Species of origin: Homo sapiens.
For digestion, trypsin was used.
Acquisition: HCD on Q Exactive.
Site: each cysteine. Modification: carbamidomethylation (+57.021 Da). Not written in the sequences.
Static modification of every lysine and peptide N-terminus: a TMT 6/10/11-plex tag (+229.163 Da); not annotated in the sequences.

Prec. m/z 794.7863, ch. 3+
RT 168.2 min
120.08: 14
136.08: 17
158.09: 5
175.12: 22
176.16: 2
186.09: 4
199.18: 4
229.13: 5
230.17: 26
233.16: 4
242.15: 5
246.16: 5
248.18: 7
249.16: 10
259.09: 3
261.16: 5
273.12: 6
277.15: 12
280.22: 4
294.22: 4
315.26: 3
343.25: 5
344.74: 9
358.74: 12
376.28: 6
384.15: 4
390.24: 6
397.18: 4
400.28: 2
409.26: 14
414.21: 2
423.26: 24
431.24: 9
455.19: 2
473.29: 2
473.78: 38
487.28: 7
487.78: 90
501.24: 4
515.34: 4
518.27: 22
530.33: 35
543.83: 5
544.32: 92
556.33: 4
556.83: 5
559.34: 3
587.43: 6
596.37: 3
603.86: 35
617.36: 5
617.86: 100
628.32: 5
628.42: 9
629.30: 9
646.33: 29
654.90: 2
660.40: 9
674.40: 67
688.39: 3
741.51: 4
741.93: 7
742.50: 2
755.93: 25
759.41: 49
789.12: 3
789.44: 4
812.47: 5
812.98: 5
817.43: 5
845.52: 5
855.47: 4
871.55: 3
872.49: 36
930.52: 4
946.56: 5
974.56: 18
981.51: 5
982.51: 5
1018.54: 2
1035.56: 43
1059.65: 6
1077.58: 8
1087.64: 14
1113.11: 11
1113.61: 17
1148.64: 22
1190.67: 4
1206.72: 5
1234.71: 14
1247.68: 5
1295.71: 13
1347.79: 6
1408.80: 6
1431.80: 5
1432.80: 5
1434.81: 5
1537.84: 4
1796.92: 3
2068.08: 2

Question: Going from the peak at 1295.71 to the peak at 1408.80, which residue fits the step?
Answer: Gap of 113.09 observed, consistent with residue mass 113.08 for leucine or isoleucine (L/I).

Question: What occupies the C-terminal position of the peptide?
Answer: Arginine, written R.

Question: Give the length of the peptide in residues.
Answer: The peptide is 16 residues long.

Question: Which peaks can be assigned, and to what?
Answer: 175.12 -> y1 | 246.16 -> y2 | 431.24 -> y4 | 518.27 -> y5 | 646.33 -> y6 | 759.41 -> y7 | 872.49 -> y8 | 1035.56 -> y9 | 1148.64 -> y10 | 1295.71 -> y11 | 1408.80 -> y12 | 1537.84 -> y13 | 587.43 -> b1 | 294.22 -> b1++ | 358.74 -> b2++ | 845.52 -> b3 | 423.26 -> b3++ | 974.56 -> b4 | 487.78 -> b4++ | 1087.64 -> b5 | 544.32 -> b5++ | 1234.71 -> b6 | 617.86 -> b6++ | 1347.79 -> b7 | 674.40 -> b7++ | 755.93 -> b8++ | 812.47 -> b9++ | 158.09 -> y1-NH3 | 229.13 -> y2-NH3 | 414.21 -> y4-NH3 | 501.24 -> y5-NH3 | 628.32 -> y6-H2O | 629.30 -> y6-NH3 | 855.47 -> y8-NH3 | 1018.54 -> y9-NH3 | 946.56 -> a4 | 1059.65 -> a5 | 1206.72 -> a6 | 789.12 -> precursor-NH3+++ | 186.09 -> GQ internal | 233.16 -> LF-CO internal | 242.15 -> LQ internal | 249.16 -> LY-CO internal | 259.09 -> EE internal | 261.16 -> LF internal | 273.12 -> QSG internal | 277.15 -> LY internal | 390.24 -> LYL internal | 120.08 -> imm. F | 136.08 -> imm. Y | 230.17 -> tag ion | 812.98 -> b9++ isotope

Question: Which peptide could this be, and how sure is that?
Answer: KEEELFLYLLQSGQAR
Estimated probability: 99%

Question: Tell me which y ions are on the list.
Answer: y1, y2, y4, y5, y6, y7, y8, y9, y10, y11, y12 and y13.